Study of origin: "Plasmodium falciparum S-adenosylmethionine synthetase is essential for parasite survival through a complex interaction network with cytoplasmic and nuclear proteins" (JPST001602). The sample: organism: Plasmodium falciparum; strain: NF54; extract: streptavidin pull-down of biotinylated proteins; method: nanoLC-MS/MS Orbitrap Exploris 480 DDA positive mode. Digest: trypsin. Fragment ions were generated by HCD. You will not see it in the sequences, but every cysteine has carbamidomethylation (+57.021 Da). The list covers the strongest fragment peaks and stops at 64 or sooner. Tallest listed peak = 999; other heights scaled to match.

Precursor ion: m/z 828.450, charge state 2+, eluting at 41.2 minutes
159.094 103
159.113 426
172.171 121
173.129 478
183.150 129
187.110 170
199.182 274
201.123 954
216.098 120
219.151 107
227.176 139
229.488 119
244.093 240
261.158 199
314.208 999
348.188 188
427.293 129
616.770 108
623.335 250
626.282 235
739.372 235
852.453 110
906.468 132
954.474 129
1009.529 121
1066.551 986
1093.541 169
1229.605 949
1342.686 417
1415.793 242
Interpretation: SLILYGGTDIFESIK
Confidence in the match: 90%
Other possibilities: none found
PTMs: none
Elemental formula: C77H122N16O24
Matched intensity: 67%
Backbone bonds with an ion: 6 of 14
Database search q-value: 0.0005
Annotation:
| m/z | ion |
|---|---|
| 314.21 | b3 |
| 1066.55 | y10 |
| 201.12 | b2 |
| 1229.61 | y11 |
| 173.13 | a2 |
| 1342.69 | y12 |
| 199.18 | internal LI-CO |
| 623.34 | y5 |
| 261.16 | internal IF |
| 227.18 | internal LI |
| 427.29 | b4 |
| 1009.53 | y9 |
| 216.10 | internal GGT |